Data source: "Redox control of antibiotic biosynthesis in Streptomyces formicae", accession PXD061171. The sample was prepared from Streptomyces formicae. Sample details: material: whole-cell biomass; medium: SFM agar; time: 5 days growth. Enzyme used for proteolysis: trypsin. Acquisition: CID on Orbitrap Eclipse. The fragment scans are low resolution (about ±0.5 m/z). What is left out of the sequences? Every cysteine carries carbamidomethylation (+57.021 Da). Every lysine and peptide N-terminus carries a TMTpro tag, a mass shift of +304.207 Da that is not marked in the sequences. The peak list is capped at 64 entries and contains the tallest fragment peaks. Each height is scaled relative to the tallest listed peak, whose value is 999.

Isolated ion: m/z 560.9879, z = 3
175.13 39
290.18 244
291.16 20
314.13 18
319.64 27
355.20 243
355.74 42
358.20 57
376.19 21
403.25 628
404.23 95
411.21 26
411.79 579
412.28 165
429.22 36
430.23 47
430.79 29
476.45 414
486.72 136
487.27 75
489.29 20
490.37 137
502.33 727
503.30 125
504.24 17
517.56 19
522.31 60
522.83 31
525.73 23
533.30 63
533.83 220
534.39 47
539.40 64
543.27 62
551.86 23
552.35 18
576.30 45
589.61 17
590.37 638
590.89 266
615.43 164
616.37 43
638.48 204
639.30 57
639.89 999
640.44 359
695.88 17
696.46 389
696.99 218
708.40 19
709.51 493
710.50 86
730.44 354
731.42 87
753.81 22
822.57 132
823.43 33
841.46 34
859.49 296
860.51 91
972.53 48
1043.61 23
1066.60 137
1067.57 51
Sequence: AYVAIEDIVIDR
Certainty: very high
Modifications: only the fixed ones
Chemical formula: C70[13C]7H126N16[15N]2O23
Source protein: Uncharacterized protein (KY5_6404c, A0A291QIL1)
Species: Streptomyces formicae
Observed mass: 1679.942 Da
Cleavage: one end was not made by the enzyme
Residues whose order the peaks leave open: none
Labelled peaks:
y_1 +R: 175.13
y_2 +D: 290.18
y_3 +I: 403.25
y_4 +V: 502.33
y_5 +I: 615.43
y_6 +D: 730.44
y_7 +E: 859.49
y_7^2+: 430.23
y_8 +I: 972.53
y_8^2+: 486.72
y_9 +A: 1043.61
b_1 +A: 376.19
b_2 +Y: 539.40
b_3 +V: 638.48
b_4 +A: 709.51
b_4^2+: 355.20
b_5 +I: 822.57
b_5^2+: 411.79
b_6^2+ +E: 476.45
b_7 +D: 1066.60
b_7^2+: 533.83
b_8^2+ +I: 590.37
b_9^2+ +V: 639.89
b_10^2+ +I: 696.46
y_7-H2O: 841.46
y_3 M+1: 404.23
y_4 M+1: 503.30
y_5 M+1: 616.37
b_3 M+1: 639.30
b_4 M+1: 710.50
y_6 M+1: 731.42
b_5 M+1: 823.43
y_7 M+1: 860.51
b_7 M+1: 1067.57